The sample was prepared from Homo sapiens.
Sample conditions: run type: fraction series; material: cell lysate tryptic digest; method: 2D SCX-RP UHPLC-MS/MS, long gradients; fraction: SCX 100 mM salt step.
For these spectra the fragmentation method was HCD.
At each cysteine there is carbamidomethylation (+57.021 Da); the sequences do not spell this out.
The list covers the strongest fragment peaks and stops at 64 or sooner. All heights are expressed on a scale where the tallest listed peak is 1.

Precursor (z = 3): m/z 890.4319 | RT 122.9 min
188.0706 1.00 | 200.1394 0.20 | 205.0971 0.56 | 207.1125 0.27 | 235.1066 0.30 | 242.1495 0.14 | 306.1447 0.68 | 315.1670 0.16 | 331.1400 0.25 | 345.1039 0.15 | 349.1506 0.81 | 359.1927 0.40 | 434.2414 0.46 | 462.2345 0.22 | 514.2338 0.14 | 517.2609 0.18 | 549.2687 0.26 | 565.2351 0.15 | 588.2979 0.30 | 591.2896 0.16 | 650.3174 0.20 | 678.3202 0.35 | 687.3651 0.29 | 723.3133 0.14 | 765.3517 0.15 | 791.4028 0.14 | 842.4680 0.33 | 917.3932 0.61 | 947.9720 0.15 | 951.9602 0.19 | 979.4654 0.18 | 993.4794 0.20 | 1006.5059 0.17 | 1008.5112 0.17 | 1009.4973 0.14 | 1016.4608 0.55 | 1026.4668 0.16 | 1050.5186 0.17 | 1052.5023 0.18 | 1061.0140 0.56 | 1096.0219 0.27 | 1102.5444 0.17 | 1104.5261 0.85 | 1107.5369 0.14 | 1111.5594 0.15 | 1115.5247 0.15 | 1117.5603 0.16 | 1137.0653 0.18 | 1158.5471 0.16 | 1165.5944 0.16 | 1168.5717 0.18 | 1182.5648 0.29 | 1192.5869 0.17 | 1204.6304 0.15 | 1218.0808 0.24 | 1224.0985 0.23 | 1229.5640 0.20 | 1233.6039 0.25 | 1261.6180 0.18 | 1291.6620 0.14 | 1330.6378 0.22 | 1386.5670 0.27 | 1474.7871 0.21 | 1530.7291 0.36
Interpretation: FSNISPENHISLTNVVGHSLGCTW (prob. 0.99)
Chemical formula: C117H177N33O37S; Share of listed intensity explained: 59%; Bond coverage: 17 of 23; Protein match: Interferon-inducible double-stranded RNA-dependent protein kinase activator A (PRKRA, O75569); Species: Homo sapiens; Residues the ladder does not order: P6-E7, N8-H9, S11-L12, G17-H18, S19-G21
Peak identities:
188.0706 1.00 <unassigned> | 200.1394 0.20 <unassigned> | 205.0971 0.56 <y1> | 207.1125 0.27 <a2> | 235.1066 0.30 <b2> | 242.1495 0.14 <unassigned> | 306.1447 0.68 <y2> | 315.1670 0.16 <internal SNI> | 331.1400 0.25 <b3-H2O> | 345.1039 0.15 <unassigned> | 349.1506 0.81 <b3> | 359.1927 0.40 <unassigned> | 434.2414 0.46 <a4> | 462.2345 0.22 <b4> | 514.2338 0.14 <unassigned> | 517.2609 0.18 <unassigned> | 549.2687 0.26 <b5> | 565.2351 0.15 <unassigned> | 588.2979 0.30 <unassigned> | 591.2896 0.16 <internal PENHI> | 650.3174 0.20 <unassigned> | 678.3202 0.35 <internal PENHIS> | 687.3651 0.29 <unassigned> | 723.3133 0.14 <y6> | 765.3517 0.15 <unassigned> | 791.4028 0.14 <unassigned> | 842.4680 0.33 <unassigned> | 917.3932 0.61 <y8> | 947.9720 0.15 <y17²⁺> | 951.9602 0.19 <unassigned> | 979.4654 0.18 <unassigned> | 993.4794 0.20 <unassigned> | 1006.5059 0.17 <unassigned> | 1008.5112 0.17 <b19-H2O²⁺> | 1009.4973 0.14 <unassigned> | 1016.4608 0.55 <y9> | 1026.4668 0.16 <b9> | 1050.5186 0.17 <unassigned> | 1052.5023 0.18 <y19-NH3²⁺> | 1061.0140 0.56 <y19²⁺> | 1096.0219 0.27 <y20-NH3²⁺> | 1102.5444 0.17 <b21²⁺> | 1104.5261 0.85 <y20²⁺> | 1107.5369 0.14 <unassigned> | 1111.5594 0.15 <unassigned> | 1115.5247 0.15 <y10> | 1117.5603 0.16 <unassigned> | 1137.0653 0.18 <unassigned> | 1158.5471 0.16 <unassigned> | 1165.5944 0.16 <unassigned> | 1168.5717 0.18 <unassigned> | 1182.5648 0.29 <b22²⁺> | 1192.5869 0.17 <unassigned> | 1204.6304 0.15 <unassigned> | 1218.0808 0.24 <y22²⁺> | 1224.0985 0.23 <b23-H2O²⁺> | 1229.5640 0.20 <y11> | 1233.6039 0.25 <unassigned> | 1261.6180 0.18 <y23²⁺> | 1291.6620 0.14 <unassigned> | 1330.6378 0.22 <y12> | 1386.5670 0.27 <unassigned> | 1474.7871 0.21 <unassigned> | 1530.7291 0.36 <y14>